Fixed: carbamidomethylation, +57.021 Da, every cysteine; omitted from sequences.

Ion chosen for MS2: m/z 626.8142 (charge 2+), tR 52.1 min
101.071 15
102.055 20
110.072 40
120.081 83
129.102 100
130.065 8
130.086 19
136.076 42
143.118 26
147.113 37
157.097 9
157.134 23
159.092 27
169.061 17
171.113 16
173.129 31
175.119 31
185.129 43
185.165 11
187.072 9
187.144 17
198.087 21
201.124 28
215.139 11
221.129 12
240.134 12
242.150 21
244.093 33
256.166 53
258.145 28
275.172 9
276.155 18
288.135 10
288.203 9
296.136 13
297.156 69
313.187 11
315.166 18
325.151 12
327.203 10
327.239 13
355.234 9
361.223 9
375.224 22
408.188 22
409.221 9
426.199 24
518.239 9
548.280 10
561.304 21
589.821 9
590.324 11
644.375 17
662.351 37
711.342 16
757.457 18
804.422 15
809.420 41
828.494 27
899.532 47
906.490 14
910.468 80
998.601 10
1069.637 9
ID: EGGVTFTWVEK
Certainty: confident
Chemical formula: C58H85N13O18 | Calculated monoisotopic mass: 1251.6136 Da | Explained intensity: 42% | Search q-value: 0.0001 | Order not shown by the fragments: E1-G2
Interpreted peaks: 147.113 = y1, 276.155 = y2, 375.224 = y3, 561.304 = y4, 662.351 = y5, 809.420 = y6, 910.468 = y7, 187.072 = b2, 244.093 = b3, 129.102 = y1-H2O, 130.086 = y1-NH3, 258.145 = y2-H2O, 169.061 = b2-H2O, 325.151 = b4-H2O, 426.199 = b5-H2O, 102.055 = a1, 315.166 = GGVT internal, 120.081 = imm F, 159.092 = imm W
Likely co-fragmented peptide: LAAVAAINAAIQK, charge 2, m/z 627.38; its peaks: 185.129 = b2, 256.166 = b3, 275.172 = y2, 355.234 = b4, 644.375 = y6, 757.457 = y7, 828.494 = y8, 899.532 = y9, 998.601 = y10, 1069.637 = y11

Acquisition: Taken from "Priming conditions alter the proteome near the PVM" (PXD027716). Sample source (organism): Mus musculus. The sample: strain: T. gondii ME49 expressing GFP and luciferase; material: bone marrow-derived dendritic cells; treatment: Toxoplasma gondii infection; time: 2 h post-infection. Cleaved with trypsin. Precursors were fragmented using HCD; instrument: Q Exactive HF.